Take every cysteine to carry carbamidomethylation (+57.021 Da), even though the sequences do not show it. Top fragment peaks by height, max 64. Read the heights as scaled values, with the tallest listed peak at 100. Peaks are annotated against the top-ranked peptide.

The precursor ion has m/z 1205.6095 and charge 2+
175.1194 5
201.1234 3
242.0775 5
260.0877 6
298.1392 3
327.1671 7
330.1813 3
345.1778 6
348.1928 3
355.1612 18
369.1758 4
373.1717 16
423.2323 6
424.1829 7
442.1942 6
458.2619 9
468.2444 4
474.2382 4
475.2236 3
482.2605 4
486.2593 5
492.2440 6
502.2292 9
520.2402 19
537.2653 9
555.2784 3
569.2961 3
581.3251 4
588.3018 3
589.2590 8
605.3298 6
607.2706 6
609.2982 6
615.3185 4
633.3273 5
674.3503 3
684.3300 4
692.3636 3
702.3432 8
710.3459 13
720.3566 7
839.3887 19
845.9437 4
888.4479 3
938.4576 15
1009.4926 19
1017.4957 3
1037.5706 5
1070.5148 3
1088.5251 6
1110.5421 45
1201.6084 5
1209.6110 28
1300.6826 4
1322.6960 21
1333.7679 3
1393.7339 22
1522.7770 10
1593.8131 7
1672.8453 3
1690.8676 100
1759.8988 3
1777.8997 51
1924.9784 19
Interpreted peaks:
175.1194	y1 +R
423.2323	y3 +TF
609.2982	y5 +GE
710.3459	y6 +T
839.3887	y7 +E
938.4576	y8 +V
1009.4926	y9 +A
1110.5421	y10 +T
1209.6110	y11 +V
1322.6960	y12 +L
1393.7339	y13 +A
1522.7770	y14 +E
1593.8131	y15 +A
1690.8676	y16 +P
845.9437	y16²⁺
1777.8997	y17 +S
1924.9784	y18 +F
373.1717	b4
486.2593	b5 +L
633.3273	b6 +F
720.3566	b7 +S
888.4479	b9 +PA
1017.4957	b10 +E
1088.5251	b11 +A
1201.6084	b12 +L
1300.6826	b13 +V
1672.8453	y16-H2O
1759.8988	y17-H2O
355.1612	b4-H2O
468.2444	b5-H2O
615.3185	b6-H2O
702.3432	b7-H2O
1070.5148	b11-H2O
201.1234	a2
345.1778	a4
458.2619	a5
605.3298	a6
692.3636	a7
242.0775	int(DGS-H2O)
260.0877	int(DGS)
298.1392	int(PAE)
330.1813	int(SLF-H2O)
348.1928	int(SLF)
369.1758	int(PAEA)
482.2605	int(PAEAL)
Likeliest peptide: IDGSLFSPAEALVTAVETGETFR
Estimated probability: 99%
PTMs: none | Chemical formula: C107H168N26O37 | Bonds covered: 17 of 22 | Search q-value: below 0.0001 | Measured neutral mass: 2409.204 Da | Order not shown by the fragments: I1-S4, G19-E20, T21-F22

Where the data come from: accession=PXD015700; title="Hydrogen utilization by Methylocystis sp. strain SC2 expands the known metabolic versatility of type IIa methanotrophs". Taxonomy: Methylocystis hydrogenophila. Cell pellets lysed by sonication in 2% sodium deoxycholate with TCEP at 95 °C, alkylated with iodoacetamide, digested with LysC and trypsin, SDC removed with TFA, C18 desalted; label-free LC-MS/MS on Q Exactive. Digested with trypsin. For these measurements the instrument was Q Exactive.